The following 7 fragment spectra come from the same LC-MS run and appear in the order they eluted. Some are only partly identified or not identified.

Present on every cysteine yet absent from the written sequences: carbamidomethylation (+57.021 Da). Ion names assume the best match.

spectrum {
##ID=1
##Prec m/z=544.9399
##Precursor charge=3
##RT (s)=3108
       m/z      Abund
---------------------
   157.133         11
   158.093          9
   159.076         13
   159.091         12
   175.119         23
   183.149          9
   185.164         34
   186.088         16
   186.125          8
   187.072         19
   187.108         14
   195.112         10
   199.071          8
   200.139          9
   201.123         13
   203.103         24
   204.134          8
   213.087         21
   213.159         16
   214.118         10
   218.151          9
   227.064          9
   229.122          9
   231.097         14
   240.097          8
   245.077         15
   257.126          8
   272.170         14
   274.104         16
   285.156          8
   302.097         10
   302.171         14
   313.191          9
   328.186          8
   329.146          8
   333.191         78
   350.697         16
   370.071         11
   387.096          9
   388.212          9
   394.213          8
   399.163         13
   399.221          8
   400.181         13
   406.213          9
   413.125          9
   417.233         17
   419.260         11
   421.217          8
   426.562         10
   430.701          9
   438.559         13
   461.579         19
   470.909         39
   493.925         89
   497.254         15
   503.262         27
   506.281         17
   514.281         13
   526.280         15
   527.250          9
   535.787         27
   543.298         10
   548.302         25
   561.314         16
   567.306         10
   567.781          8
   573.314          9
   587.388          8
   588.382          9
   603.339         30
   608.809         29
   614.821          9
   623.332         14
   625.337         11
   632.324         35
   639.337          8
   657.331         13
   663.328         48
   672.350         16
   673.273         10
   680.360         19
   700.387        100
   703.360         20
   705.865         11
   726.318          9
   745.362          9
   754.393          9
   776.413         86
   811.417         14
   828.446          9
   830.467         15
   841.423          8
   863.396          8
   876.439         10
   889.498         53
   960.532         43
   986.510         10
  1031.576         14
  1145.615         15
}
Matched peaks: 776.41: y7; 889.50: y8; 663.33: y6; 960.53: y9; 548.30: y5; 680.36: y13 2+; 274.10: b3; 1145.62: y11; 1031.58: y10; 400.18: internal DVNA; 419.26: y4; 673.27: b7; 302.10: internal GED; 573.31: y11 2+; 285.16: internal VNA; 329.15: internal DVN; 257.13: internal NAA
Proposed sequence: SGEDVNAAILDESGKK
Estimated probability: 98%
Intensity explained: 23%; Bonds covered: 9 of 15; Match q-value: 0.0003; Cleavage: one end was not made by the enzyme

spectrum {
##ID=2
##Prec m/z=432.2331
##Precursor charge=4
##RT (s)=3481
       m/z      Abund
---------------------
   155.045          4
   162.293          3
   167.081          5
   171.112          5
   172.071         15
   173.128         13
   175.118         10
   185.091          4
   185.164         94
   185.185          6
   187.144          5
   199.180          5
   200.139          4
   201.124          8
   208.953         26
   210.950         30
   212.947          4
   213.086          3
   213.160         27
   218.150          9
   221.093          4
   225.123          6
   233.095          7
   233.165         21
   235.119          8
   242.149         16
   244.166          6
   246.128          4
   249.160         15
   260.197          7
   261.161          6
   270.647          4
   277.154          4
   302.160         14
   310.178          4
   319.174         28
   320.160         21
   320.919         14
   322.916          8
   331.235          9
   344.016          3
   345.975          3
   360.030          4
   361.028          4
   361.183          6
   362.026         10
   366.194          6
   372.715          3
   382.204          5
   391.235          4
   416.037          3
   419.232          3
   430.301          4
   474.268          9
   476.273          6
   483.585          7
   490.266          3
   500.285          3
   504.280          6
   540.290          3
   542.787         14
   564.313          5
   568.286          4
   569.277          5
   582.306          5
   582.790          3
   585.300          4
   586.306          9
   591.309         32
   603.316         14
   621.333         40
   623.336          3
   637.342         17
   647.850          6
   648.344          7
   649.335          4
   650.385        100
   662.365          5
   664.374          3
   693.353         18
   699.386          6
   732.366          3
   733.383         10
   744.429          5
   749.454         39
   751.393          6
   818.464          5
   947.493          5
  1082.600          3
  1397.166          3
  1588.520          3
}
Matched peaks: 591.31: y10 2+; 233.17: a2; 542.79: y9 2+; 733.38: y13 2+; 260.20: y2; 261.16: b2; 647.85: y11 2+; 476.27: y4; 947.49: y8; 582.31: y10-H2O 2+; 818.46: y7; 582.79: y10-NH3 2+
Proposed sequence: FIGNLPHEVDKSELK
Estimated probability: 90%
Intensity explained: 12%; Bonds covered: 8 of 14; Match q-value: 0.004; Cleavage: one end was not made by the enzyme

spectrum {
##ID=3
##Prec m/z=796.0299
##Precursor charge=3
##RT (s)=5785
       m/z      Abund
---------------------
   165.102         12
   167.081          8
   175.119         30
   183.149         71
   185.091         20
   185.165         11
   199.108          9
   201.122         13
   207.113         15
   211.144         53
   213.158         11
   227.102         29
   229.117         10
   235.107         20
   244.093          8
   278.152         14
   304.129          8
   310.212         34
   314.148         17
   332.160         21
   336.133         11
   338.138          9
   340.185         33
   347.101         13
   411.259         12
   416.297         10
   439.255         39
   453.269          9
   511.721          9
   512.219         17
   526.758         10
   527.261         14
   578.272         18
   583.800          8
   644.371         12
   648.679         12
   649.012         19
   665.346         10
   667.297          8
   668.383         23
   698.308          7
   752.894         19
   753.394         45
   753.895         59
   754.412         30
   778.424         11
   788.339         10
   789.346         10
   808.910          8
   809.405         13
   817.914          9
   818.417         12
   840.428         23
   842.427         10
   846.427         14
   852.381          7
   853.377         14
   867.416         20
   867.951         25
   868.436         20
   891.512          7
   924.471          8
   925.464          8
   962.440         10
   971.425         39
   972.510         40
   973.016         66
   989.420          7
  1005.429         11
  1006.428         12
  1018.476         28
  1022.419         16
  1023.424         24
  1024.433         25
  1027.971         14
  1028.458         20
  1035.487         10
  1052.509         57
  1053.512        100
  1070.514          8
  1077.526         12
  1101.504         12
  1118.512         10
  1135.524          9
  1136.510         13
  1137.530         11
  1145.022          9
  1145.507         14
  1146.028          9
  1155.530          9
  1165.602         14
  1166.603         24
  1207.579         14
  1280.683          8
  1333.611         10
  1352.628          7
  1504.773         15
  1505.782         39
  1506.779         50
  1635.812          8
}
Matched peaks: 1052.51: y9-H2O; 971.43: y17 2+; 840.43: y7; 332.16: b3; 185.09: b2; 314.15: b3-H2O; 1207.58: y10; 1027.97: y18 2+; 278.15: y2; 1136.51: y20-NH3 2+; 1101.50: y19 2+; 526.76: y9-H2O 2+; 1145.02: y20 2+; 1070.51: y9; 167.08: b2-H2O; 989.42: b18-H2O 2+
Proposed sequence: PSFLGMESCGIHETTFNSIMK
Estimated probability: 90%
Intensity explained: 15%; Bonds covered: 8 of 20; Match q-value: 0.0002; Cleavage: one end was not made by the enzyme

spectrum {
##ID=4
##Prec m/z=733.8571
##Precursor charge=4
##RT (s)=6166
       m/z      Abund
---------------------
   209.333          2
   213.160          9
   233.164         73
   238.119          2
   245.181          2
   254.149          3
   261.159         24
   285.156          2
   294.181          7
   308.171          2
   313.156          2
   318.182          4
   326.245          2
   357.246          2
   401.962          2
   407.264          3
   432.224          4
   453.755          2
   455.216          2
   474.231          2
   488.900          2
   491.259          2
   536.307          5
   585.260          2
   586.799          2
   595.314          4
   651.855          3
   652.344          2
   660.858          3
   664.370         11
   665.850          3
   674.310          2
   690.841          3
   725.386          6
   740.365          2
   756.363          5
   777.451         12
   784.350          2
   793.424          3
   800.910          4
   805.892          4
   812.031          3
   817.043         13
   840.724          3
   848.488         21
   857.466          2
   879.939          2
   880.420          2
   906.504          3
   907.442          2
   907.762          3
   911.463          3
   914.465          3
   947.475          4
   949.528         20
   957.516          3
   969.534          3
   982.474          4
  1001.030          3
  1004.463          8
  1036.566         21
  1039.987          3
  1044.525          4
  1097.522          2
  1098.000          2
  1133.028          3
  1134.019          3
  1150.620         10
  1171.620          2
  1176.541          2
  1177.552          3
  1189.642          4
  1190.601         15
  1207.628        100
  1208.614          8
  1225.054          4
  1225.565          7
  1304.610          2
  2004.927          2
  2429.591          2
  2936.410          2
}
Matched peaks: 817.04: y22 3+; 213.16: b2; 1225.57: y22 2+ M+1; 756.36: y13 2+; 947.48: b10; 805.89: y14 2+; 1225.05: y22 2+; 982.47: y8; 1044.53: b11; 690.84: y12 2+; 840.72: y23 3+; 1133.03: y20 2+; 1176.54: y21 2+; 1097.52: b21 2+; 907.44: y25 3+; 326.25: b3; 1304.61: b13-H2O
Proposed sequence: VIISAPSADAPMFVMGVNQDKYDNSLK plus a sodium ion in place of a proton (+21.982 Da), site not determined
Estimated probability: 40%

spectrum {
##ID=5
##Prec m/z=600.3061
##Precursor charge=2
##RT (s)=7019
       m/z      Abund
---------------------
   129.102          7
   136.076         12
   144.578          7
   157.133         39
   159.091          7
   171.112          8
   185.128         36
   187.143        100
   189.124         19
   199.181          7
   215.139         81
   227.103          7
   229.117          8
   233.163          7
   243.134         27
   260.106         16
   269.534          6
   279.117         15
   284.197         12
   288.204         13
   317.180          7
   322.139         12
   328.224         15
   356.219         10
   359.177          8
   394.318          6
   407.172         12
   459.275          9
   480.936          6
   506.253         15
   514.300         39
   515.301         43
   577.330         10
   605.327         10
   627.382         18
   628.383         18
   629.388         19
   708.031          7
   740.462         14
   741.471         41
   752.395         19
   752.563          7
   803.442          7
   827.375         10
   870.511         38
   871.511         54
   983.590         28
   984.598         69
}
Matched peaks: 157.13: a2; 185.13: b2; 189.12: y2; 752.40: b7; 136.08: Y immonium; 284.20: b3; 577.33: a6; 605.33: b6; 171.11: y2-H2O; 317.18: y3
Proposed sequence: ALVTGYFMQVA
Estimated probability: 90%
Intensity explained: 18%; Bonds covered: 6 of 10; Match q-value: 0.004; Cleavage: one end was not made by the enzyme

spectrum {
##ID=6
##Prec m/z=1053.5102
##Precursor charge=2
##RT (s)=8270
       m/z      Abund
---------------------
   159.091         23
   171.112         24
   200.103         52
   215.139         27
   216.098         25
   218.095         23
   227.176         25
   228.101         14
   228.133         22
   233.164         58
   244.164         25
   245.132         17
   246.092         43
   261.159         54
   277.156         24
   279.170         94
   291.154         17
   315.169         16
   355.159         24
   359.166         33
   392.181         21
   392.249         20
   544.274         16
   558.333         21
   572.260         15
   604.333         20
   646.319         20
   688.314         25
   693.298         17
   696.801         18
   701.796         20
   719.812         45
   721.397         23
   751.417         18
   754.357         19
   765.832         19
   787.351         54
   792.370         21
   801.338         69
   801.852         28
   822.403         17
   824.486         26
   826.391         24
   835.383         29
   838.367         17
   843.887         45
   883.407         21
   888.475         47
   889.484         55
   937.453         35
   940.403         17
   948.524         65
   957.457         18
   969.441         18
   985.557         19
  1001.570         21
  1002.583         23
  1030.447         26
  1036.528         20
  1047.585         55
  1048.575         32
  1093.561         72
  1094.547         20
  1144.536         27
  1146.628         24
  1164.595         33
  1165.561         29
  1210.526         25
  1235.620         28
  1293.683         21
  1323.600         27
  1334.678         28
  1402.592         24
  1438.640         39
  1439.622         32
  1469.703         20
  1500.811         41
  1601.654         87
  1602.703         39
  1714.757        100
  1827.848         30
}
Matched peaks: 1714.76: b15; 279.17: y2; 801.34: b14 2+; 261.16: y2-H2O; 200.10: b2; 719.81: b13 2+; 1438.64: b13; 1827.85: b16; 1323.60: b12; 1210.53: b11; 159.09: W immonium; 392.18: internal IDY; 392.25: y3; 646.32: y10 2+; 544.27: a6; 572.26: b6
Proposed sequence: AQSDGIWGEHEIDYILFL
Estimated probability: 99%
Intensity explained: 26%; Bonds covered: 9 of 17; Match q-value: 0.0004; Protein: Isopentenyl-diphosphate Delta-isomerase 1 (Idi1, G3GR90); Protein positions: 196-213; Cleavage: one end was not made by the enzyme

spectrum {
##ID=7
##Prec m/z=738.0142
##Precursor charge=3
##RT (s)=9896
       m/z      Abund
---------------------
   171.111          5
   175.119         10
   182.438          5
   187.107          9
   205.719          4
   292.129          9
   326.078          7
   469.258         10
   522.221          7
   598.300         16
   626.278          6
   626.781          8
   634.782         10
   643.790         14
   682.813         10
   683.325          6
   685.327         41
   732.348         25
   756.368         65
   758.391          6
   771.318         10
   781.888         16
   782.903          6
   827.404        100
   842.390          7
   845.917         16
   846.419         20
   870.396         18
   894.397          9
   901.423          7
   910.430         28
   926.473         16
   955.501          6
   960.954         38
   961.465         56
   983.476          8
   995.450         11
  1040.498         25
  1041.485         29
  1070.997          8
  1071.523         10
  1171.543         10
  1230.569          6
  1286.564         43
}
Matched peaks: -
Proposed sequence: not identified

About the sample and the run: The sample analysed here came from Cricetulus griseus. Experimental condition: strain: CHO-K1 (monoclonal antibody producing); material: cells; medium: SFM-II; treatment: 37 °C (no shift). The enzyme used for digestion was trypsin. Instrument: Orbitrap Eclipse, HCD.